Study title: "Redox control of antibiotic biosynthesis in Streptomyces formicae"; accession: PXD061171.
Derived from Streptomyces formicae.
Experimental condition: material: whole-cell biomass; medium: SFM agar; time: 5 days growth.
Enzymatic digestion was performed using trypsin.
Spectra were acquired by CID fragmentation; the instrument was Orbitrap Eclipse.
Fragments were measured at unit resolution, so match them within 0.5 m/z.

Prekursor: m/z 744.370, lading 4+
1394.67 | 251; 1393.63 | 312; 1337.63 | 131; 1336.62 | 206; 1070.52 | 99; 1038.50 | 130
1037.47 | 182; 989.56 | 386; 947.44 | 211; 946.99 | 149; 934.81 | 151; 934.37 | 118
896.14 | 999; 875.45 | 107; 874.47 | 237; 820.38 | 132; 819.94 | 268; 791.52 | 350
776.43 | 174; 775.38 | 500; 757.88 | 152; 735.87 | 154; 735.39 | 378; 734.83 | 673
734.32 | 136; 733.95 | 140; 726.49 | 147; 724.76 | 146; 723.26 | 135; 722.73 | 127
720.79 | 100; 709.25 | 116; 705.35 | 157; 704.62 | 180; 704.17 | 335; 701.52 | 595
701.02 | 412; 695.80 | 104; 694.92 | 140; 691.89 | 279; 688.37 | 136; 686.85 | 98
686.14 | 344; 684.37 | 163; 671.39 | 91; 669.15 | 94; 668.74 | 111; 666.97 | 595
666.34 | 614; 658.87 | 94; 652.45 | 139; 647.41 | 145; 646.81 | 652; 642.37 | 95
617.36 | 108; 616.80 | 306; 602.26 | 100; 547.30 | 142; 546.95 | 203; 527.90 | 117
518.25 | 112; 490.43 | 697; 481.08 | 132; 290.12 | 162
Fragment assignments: 290.12: y2+ +DR, 518.25: y4+ +LD, 704.17: y5+ +W, 775.38: y6+ +A, 874.47: y7+ +V, 1037.47: y8+ +Y, 1336.62: y11+ +PSD, 668.74: y11++, 1393.63: y12+ +G, 616.80: b8++, 666.34: b9++ +V, 734.83: b10++ +H, 791.52: b11++ +I, 547.30: b12+++ +G, 646.81: b15+++ +PSD, 896.14: b21+++, 688.37: b3-NH3+ or y12-H2O++, 701.02: b16+++ or y18+++, 819.94: b12++ or b19+++, 776.43: y6+ isotope, 1038.50: y8+ isotope, 1337.63: y11+ isotope, 1394.67: y12+ isotope
Call: [TMTpro]-DRELGENNVHIGPSDYVAWLDDR - firm, 99%
Modifications: a TMTpro tag on the N-terminus; Calculated monoisotopic mass: 2973.4542 Da; Intensity explained: 49%; Cleavages seen: 11 of 22; From protein: Inositol-1-phosphate synthase (KY5_4044, A0A291QBR0); Location: 250-272